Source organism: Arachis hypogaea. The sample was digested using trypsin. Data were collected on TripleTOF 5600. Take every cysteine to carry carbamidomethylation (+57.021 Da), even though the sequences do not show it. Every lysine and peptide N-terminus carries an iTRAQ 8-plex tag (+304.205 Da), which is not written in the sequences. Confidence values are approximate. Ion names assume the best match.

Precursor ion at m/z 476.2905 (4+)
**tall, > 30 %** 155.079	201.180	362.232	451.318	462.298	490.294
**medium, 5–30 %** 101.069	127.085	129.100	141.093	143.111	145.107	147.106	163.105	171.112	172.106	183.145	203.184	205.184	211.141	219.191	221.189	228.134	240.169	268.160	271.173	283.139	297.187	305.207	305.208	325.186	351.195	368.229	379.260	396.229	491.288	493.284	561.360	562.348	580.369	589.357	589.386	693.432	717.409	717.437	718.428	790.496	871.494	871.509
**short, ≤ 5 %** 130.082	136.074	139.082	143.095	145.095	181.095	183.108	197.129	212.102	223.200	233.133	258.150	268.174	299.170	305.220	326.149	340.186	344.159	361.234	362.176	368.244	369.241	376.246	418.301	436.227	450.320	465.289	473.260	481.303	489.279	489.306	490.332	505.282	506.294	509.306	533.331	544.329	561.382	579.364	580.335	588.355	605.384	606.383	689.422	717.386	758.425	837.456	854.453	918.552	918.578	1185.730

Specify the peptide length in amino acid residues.
Number of residues: 13.

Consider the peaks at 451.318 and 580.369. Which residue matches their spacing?
Delta = 129.051; match: glutamate (E) (residue mass 129.043).

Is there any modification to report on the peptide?
No reportable modification.

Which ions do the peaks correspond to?
int(GLG): 228.134
int(QPG): 283.139
int(GLGA): 299.170
int(VQP): 325.186
int(PLE): 340.186
b1: 362.232
y1: 451.318
a2: 462.298
b2-NH3: 473.260
b2: 490.294
a3: 561.360
y2-H2O: 562.348
y2: 580.369
b3: 589.357
a4: 689.422
y3: 693.432
b4: 717.409
y4: 790.496
b6-NH3: 854.453
b6: 871.494
y6: 918.552
y9: 1185.730

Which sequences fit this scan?
GQVQPGLGAPLEK, firm